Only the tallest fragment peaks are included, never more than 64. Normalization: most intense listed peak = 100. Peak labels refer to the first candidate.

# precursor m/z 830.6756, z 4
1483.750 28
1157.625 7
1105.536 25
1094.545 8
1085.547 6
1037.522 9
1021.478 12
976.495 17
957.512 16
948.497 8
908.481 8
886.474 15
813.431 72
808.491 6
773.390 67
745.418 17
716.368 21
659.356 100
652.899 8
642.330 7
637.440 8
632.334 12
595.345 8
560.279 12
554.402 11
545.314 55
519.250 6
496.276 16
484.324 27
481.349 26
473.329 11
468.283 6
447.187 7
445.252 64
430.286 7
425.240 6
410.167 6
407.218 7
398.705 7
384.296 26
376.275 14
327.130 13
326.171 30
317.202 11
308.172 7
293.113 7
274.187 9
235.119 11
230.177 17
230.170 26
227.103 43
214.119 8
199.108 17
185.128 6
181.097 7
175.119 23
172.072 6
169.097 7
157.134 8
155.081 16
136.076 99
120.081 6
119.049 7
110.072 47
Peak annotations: 110.072: immonium H, 136.076: immonium Y, 155.081: PG internal, 157.134: AI-CO internal, 172.072: GN internal, 175.119: y1, 185.128: AI internal, 199.108: EP-CO internal, 214.119: NV internal, 227.103: EP internal, 230.170: whole tag, 235.119: HP internal, 274.187: y2, 293.113: YE internal, 308.172: AVH internal, 317.202: b1, 326.171: PEV internal, 327.130: DNP internal, 425.240: PEVV internal, 430.286: b2, 445.252: y4, 447.187: PGYE internal, 496.276: PEVVA internal, 545.314: b3, 560.279: y5, 595.345: PEVVAV internal, 642.330: b4-NH3, 659.356: b4, 716.368: y7, 773.390: y8, 813.431: b6, 886.474: y9, 948.497: a7, 957.512: y10, 976.495: b7, 1105.536: b8, 1157.625: y12, 1483.750: y16
Shortlist: {"[+229.1629]-SIDNPGYEPEVVAVHPGGDTVAIGGVDGNVR": "fairly high", "[+229.1629]-SIDNPGYEPEVVAVHPGGDTVAIGVGDGNVR": "very low"}
The peaks leave doubt about the order of one residue pair.
Mods: a TMT 6/10/11-plex tag on the N-terminus
Chemical formula: C141[13C]4H228N39[15N]O49
Precursor error: +1.5 ppm
Matched intensity: 77%
Protein match: WD repeat-containing protein 1 (WDR1, O75083)
Taxon: Homo sapiens
Observed mass: 3318.673 Da
Peptide ends: one end was not made by the enzyme

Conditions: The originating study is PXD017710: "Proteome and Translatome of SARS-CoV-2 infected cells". Organism of origin: Homo sapiens. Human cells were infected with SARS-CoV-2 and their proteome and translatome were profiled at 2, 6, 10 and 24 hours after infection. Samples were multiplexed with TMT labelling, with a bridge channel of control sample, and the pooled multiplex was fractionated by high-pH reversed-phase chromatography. The digest was prepared with trypsin. Recorded with HCD fragmentation (instrument: Q Exactive HF).